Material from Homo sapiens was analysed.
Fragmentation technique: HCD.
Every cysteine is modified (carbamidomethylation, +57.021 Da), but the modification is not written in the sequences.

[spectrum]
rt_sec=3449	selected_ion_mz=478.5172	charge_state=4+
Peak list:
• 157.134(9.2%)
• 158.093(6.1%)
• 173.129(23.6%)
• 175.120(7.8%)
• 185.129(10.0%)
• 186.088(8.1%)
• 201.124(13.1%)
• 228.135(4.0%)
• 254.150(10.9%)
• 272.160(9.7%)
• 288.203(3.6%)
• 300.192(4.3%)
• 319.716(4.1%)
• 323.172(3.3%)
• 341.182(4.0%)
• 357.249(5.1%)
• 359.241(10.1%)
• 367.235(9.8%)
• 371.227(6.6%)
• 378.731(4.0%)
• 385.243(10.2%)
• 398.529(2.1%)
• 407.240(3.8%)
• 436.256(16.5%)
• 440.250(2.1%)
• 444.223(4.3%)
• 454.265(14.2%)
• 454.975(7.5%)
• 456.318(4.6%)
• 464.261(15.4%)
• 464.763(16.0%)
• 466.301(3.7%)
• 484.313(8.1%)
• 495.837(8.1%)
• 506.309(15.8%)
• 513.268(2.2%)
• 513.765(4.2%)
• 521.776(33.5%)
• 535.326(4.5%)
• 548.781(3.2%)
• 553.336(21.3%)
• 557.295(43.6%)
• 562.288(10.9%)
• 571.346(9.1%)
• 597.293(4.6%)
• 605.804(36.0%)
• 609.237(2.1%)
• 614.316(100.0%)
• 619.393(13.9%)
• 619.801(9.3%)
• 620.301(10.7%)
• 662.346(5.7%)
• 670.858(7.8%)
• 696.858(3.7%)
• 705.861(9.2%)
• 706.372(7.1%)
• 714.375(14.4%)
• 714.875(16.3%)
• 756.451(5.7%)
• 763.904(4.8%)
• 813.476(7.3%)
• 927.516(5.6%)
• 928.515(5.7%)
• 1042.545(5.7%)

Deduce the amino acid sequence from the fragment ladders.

The precursor m/z of 478.5172 at charge 4+ translates to a neutral mass of 1910.040 Da.

y series, C-terminal end first, starting from the mass of water plus a proton (19.018):
y1 175.120: +156.102 = R
y2 288.203: +113.083 = L/I
y3 359.241: +71.038 = A
y4 506.309: +147.068 = F
y5 619.393: +113.084 = L/I
y6 756.451: +137.058 = H
y7 813.476: +57.025 = G
y8 927.516: +114.040 = N
y9 1042.545: +115.029 = D
Last y ion to whole peptide (MH+): 868.50 = an unresolved gap

b series, read from the N-terminus, beginning at a proton (1.007):
b2 185.129: +184.122 = a gap that could be A + L/I
b3 272.160: +87.031 = S
b4 385.243: +113.083 = L/I
b5 484.313: +99.070 = V
b6 571.346: +87.033 = S

Joining the ladders at b 571.346 and y 1042.545: 298.16 = an unresolved gap

So far the sequence reads {184.122}SLVS{298.16}DNGHLFALR, with masses in place of the unread parts. L is written for L/I.

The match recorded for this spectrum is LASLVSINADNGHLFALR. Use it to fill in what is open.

The gap of 184.122 is LA, calculated 184.121.
The gap of 298.16 is INA, calculated 298.164.
The peptide's calculated mass is 1910.037 Da.

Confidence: 99%
Fragment matches:
m/z 614.32: y11++
m/z 557.30: y10++
m/z 605.80: y11-NH3++
m/z 521.78: y9++
m/z 173.13: internal-SL-CO
m/z 553.34: b6-H2O
m/z 714.88: y13++ isotope
m/z 464.76: y8++ isotope
m/z 506.31: y4
m/z 464.26: y8++
m/z 714.38: y13++
m/z 619.39: y5
m/z 201.12: internal-SL
m/z 254.15: b3-H2O
m/z 385.24: b4
m/z 359.24: y3
m/z 185.13: b2
m/z 367.24: b4-H2O
m/z 272.16: b3
m/z 705.86: y13-NH3++
m/z 157.13: a2
m/z 571.35: b6
m/z 186.09: internal-NA
m/z 484.31: b5
m/z 175.12: y1
m/z 670.86: y12++
m/z 813.48: y7
m/z 371.23: internal-ASLV
m/z 158.09: y1-NH3
m/z 928.52: y8 isotope
m/z 1042.55: y9
m/z 756.45: y6
m/z 662.35: y12-NH3++
m/z 927.52: y8
m/z 357.25: a4
m/z 763.90: y14++
m/z 456.32: a5
m/z 300.19: internal-SLV
m/z 228.14: internal-IN
m/z 378.73: y6++
m/z 407.24: y7++
m/z 466.30: b5-H2O
m/z 288.20: y2
m/z 548.78: y10-NH3++
m/z 513.27: y9-NH3++